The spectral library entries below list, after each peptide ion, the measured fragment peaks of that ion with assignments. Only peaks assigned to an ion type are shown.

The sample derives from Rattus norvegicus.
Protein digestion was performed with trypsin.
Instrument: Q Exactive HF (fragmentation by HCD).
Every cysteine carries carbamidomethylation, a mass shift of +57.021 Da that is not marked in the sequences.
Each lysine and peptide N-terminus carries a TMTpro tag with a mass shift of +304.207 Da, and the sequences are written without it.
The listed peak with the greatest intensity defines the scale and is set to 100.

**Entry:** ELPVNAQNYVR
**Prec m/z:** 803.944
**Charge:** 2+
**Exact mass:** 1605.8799
         m/z     Relative   annotation
     136.076           22   Y immonium
     158.093           18      y1-NH3+
     175.119           72          y1+
     305.214           94    whole tag
     311.171           34 PVN internal
     382.208           22 PVNA internal
     406.262           27          a1+
     434.257          100          b1+
     519.346           15          a2+
     534.265           17      y4-NH3+
     547.341           66          b2+
     743.462           24          b4+
     864.434           16          y7+
     928.542           17          b6+
    1060.554           61          y9+
    1173.638           42         y10+
END
Chance of being right: 0.99